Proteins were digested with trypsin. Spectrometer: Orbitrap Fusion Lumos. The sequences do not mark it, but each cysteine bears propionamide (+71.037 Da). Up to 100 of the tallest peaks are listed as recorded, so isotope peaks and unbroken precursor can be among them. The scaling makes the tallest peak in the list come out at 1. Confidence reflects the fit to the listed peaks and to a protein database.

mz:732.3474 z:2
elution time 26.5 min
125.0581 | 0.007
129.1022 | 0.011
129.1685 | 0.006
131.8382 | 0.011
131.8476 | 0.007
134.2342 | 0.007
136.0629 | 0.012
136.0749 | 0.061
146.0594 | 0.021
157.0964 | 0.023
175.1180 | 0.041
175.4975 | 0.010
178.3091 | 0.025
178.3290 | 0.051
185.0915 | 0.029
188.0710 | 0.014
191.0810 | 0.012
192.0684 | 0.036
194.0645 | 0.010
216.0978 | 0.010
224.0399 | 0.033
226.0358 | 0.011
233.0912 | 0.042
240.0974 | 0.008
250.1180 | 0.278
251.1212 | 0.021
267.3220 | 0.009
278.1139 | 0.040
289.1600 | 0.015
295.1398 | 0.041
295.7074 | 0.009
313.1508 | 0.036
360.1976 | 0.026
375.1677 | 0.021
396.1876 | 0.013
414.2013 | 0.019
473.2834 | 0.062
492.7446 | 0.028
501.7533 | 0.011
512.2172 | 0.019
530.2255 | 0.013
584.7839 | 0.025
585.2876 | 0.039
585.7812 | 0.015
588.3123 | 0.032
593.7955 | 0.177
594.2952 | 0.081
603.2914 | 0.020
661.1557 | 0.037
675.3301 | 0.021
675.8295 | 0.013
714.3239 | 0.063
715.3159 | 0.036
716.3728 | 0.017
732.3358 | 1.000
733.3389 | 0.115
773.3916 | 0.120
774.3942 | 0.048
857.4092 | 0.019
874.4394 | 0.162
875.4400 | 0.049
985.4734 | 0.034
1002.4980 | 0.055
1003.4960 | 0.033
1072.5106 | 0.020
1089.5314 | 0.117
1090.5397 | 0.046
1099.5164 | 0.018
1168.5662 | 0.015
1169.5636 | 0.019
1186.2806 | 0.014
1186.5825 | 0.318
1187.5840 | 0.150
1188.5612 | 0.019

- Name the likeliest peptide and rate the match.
  NYPSQTGQDLANR (secure)

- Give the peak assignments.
  136.0749 is imm(Y), 157.0964 is int(PS-CO), 175.1180 is y(1), 185.0915 is int(PS), 216.0978 is int(SQ), 250.1180 is a(2), 251.1212 is a(2) 13C, 278.1139 is b(2), 289.1600 is y(2), 295.1398 is int(PSQ-H2O), 313.1508 is int(PSQ), 360.1976 is y(3), 375.1677 is b(3), 414.2013 is int(PSQT), 473.2834 is y(4), 492.7446 is y(9)-H2O^2, 501.7533 is y(9)^2, 584.7839 is y(11)-H2O^2, 585.2876 is y(11)-NH3^2, 588.3123 is y(5), 593.7955 is y(11)^2, 594.2952 is y(11)^2 13C, 675.3301 is y(12)^2, 675.8295 is y(12)^2 13C, 716.3728 is y(6), 773.3916 is y(7), 774.3942 is y(7) 13C, 857.4092 is y(8)-NH3, 874.4394 is y(8), 875.4400 is y(8) 13C, 985.4734 is y(9)-NH3, 1002.4980 is y(9), 1003.4960 is y(9) 13C, 1072.5106 is y(10)-NH3, 1089.5314 is y(10), 1090.5397 is y(10) 13C, 1168.5662 is y(11)-H2O, 1169.5636 is y(11)-NH3, 1186.5825 is y(11), 1187.5840 is y(11) 13C

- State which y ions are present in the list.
  y1, y2, y3, y4, y5, y6, y7, y8, y9, y10, y11 and y12.

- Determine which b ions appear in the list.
  b2 and b3.

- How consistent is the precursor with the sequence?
  Calculated m/z 732.3473 implies an error of +0.1 ppm.